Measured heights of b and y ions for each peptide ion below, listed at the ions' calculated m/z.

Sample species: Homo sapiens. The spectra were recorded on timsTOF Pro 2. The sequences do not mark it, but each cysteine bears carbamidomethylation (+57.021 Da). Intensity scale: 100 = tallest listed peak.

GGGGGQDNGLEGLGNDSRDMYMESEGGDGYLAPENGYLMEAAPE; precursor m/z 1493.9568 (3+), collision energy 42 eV
-----
245.11 | 70 [y2]
316.15 | 88 [y3]
647.27 | 100 [y6]
760.35 | 86 [y7]
1155.97 | 100 [b23^2]
1320.58 | 12 [y12]
1580.65 | 68 [b32^2]
-----

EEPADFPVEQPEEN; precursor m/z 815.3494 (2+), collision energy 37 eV
-----
356.15 | 57 [b3]
391.15 | 37 [y3]
488.20 | 100 [y4]
542.21 | 12 [b5]
616.26 | 38 [y5]
689.28 | 97 [b6]
745.30 | 61 [y6]
786.33 | 35 [b7]
885.40 | 32 [b8]
941.42 | 75 [y8]
1014.44 | 23 [b9]
1088.49 | 35 [y9]
1142.50 | 35 [b10]
-----

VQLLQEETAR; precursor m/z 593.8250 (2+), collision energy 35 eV
-----
228.13 | 60 [b2]
341.22 | 48 [b3]
347.20 | 38 [y3]
476.25 | 40 [y4]
582.36 | 47 [b5]
605.29 | 8 [y5]
733.35 | 100 [y6]
846.43 | 54 [y7]
959.52 | 82 [y8]
-----

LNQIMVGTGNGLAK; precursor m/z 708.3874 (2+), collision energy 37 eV
-----
228.13 | 95 [b2]
356.19 | 62 [b3]
600.32 | 58 [b5]
660.37 | 43 [y7]
717.39 | 100 [y8]
756.41 | 48 [b7]
816.46 | 62 [y9]
947.50 | 62 [y10]
1060.58 | 75 [y11]
-----

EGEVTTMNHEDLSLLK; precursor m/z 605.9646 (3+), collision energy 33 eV
-----
409.24 | 100 [y7^2]
415.18 | 21 [b4]
477.77 | 28 [y8^2]
500.21 | 40 [b9^2]
534.79 | 34 [y9^2]
573.40 | 13 [y5]
600.31 | 25 [y10^2]
650.83 | 66 [y11^2]
688.42 | 33 [y6]
701.36 | 37 [y12^2]
748.32 | 49 [b7]
750.89 | 34 [y13^2]
817.47 | 43 [y7]
843.92 | 57 [y15^2]
954.53 | 26 [y8]
1068.57 | 18 [y9]
1199.61 | 26 [y10]
1401.70 | 12 [y12]
-----

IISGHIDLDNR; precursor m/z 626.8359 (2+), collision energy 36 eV
-----
289.16 | 100 [y2]
508.29 | 56 [b5]
517.27 | 62 [y4]
632.30 | 65 [y5]
745.38 | 25 [y6]
882.44 | 21 [y7]
939.46 | 44 [y8]
964.51 | 98 [b9]
1026.50 | 10 [y9]
1139.58 | 9 [y10]
-----

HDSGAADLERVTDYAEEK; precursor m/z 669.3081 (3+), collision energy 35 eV
-----
253.09 | 100 [b2]
276.16 | 32 [y2]
468.18 | 57 [b5]
539.22 | 43 [b6]
639.30 | 27 [y5]
654.25 | 73 [b7]
676.84 | 69 [y11^2]
684.31 | 77 [b13^2]
734.35 | 62 [y12^2]
754.33 | 42 [y6]
765.84 | 61 [b14^2]
767.33 | 46 [b8]
801.36 | 72 [b15^2]
855.37 | 31 [y7]
865.88 | 100 [b16^2]
877.42 | 34 [y16^2]
896.37 | 56 [b9]
930.41 | 39 [b17^2]
934.93 | 21 [y17^2]
954.44 | 8 [y8]
-----

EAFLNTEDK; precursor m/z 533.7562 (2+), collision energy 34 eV
-----
262.14 | 58 [y2]
348.16 | 14 [b3]
391.18 | 72 [y3]
461.24 | 43 [b4]
492.23 | 76 [y4]
575.28 | 45 [b5]
606.27 | 62 [y5]
719.36 | 100 [y6]
866.43 | 37 [y7]
-----

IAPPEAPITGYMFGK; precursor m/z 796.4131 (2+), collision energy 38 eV
-----
351.20 | 69 [y3]
482.24 | 100 [y4]
508.28 | 59 [b5]
645.31 | 49 [y5]
676.37 | 51 [b7]
803.38 | 68 [y7]
1013.51 | 32 [y9]
1084.55 | 57 [y10]
1213.59 | 99 [y11]
1310.64 | 30 [y12]
1407.70 | 24 [y13]
1478.73 | 41 [y14]
-----

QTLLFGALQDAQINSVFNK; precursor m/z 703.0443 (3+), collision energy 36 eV
-----
343.20 | 88 [b3]
408.22 | 97 [y3]
507.29 | 71 [y4]
594.32 | 62 [y5]
660.37 | 86 [b6]
708.37 | 74 [y6]
731.41 | 100 [b7]
821.45 | 14 [y7]
949.51 | 70 [y8]
1020.55 | 55 [y9]
1087.58 | 36 [b10]
1135.57 | 73 [y10]
-----

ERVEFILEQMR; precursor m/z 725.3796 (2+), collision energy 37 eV
-----
286.15 | 59 [b2]
434.22 | 77 [y3]
514.26 | 24 [b4]
661.33 | 11 [b5]
676.34 | 46 [y5]
789.43 | 100 [y6]
1016.54 | 11 [b8]
1065.54 | 41 [y8]
1164.61 | 42 [y9]
-----

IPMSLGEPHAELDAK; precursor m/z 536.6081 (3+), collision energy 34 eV
-----
392.20 | 35 [y7^2]
440.73 | 57 [y8^2]
446.26 | 100 [y4]
505.25 | 71 [y9^2]
575.30 | 22 [y5]
633.82 | 48 [y12^2]
646.34 | 58 [y6]
783.40 | 44 [y7]
825.42 | 22 [b8]
880.45 | 44 [y8]
1066.52 | 26 [y10]
-----

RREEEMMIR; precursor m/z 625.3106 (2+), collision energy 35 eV
-----
313.21 | 100 [b2]
419.24 | 67 [y3]
550.28 | 57 [y4]
571.29 | 71 [b4]
808.37 | 83 [y6]
937.41 | 29 [y7]
1093.51 | 35 [y8]
-----